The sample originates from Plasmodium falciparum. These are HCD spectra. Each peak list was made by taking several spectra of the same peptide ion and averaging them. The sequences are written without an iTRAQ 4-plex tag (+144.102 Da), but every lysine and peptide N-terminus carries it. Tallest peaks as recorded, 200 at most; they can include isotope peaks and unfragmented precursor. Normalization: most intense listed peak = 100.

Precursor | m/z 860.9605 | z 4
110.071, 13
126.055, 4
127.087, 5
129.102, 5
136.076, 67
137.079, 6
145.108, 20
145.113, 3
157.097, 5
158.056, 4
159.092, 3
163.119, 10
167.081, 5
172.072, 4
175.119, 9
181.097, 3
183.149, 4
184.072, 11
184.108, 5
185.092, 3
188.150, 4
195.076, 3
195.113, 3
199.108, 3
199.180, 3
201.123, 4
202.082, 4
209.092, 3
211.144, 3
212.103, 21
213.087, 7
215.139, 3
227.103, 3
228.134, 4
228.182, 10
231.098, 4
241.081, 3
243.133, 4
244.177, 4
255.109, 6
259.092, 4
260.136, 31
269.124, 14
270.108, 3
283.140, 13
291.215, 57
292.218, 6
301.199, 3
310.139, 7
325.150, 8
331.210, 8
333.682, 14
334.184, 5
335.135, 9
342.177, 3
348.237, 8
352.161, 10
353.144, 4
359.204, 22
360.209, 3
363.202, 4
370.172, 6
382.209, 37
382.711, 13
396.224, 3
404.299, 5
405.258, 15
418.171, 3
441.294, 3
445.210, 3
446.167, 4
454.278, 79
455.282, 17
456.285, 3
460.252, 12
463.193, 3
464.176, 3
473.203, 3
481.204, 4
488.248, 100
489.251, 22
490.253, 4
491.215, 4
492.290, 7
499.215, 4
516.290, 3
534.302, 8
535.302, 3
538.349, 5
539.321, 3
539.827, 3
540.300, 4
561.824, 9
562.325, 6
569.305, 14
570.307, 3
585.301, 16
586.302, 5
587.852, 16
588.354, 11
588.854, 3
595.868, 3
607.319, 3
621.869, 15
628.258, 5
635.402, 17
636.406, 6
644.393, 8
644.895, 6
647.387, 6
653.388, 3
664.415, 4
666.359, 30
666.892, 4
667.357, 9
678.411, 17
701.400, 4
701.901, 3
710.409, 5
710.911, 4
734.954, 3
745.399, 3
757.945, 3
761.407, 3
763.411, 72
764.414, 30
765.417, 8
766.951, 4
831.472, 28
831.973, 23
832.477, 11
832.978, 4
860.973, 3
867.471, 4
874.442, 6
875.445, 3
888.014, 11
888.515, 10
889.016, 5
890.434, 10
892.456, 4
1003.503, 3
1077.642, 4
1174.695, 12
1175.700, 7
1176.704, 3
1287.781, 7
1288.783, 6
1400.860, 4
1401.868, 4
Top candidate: DVEPPPAKPLSLELLYPNGTEEPPDYK
Estimated probability: 0.99
Modifications: only the fixed ones; Theoretical neutral mass: 3439.8128 Da; Explained intensity: 71%; Order not fixed by the main ion series: P5-K8, P9-L10, L15-E21
Peak identities:
488.25: b3
454.28: y2
763.41: y5
136.08: Y immonium
291.22: y1
382.21: y5++
260.14: b1
666.36: y4
764.41: y5 M+1
831.47: b13++
831.97: b13++ M+1
489.25: b3 M+1
359.20: b2
212.10: internal PN
145.11: cleaved tag
455.28: y2 M+1
635.40: internal PPPAK
585.30: b4
269.12: internal PNG
569.31: y3
333.68: y4++
382.71: y5++ M+1
460.25: a3
888.01: b14++
832.48: b13++ M+2
888.52: b14++ M+1
667.36: y4 M+1
561.82: b8++
331.21: a2
765.42: y5 M+2
310.14: internal PPD
213.09: internal PD
137.08: Y immonium M+1
636.41: internal PPPAK M+1
370.17: internal PNGT
292.22: y1 M+1
874.44: y6-H2O
562.33: b8++ M+1
710.41: b11++
538.35: internal PPAK
628.26: internal PNGTEE
184.11: internal PN-CO
889.02: b14++ M+2
586.30: b4 M+1
334.18: y4++ M+1
499.22: internal PNGTE
832.98: b13++ M+3
892.46: y6
766.95: b12++
490.25: b3 M+2
231.10: internal TE
540.30: internal PLSLE
701.40: b11-H2O++
259.09: internal EE
172.07: internal NG
243.13: internal LE
201.12: internal LS
183.15: internal PL-CO
710.91: b11++ M+1
363.20: internal PPPA
666.89: b10++
195.11: internal PP
215.14: internal LE-CO
441.29: internal PAK
757.95: b12-H2O++
701.90: b11-H2O++ M+1
185.09: internal PD-CO
570.31: y3 M+1
209.09: internal EP-H2O
199.11: internal EP-CO
360.21: b2 M+1
653.39: internal PLSLEL
227.10: internal EP
241.08: internal EE-H2O
745.40: y5-H2O
875.45: y6-H2O M+1
211.14: internal PL
456.29: y2 M+2
860.97: precursor++++
473.20: internal PPDY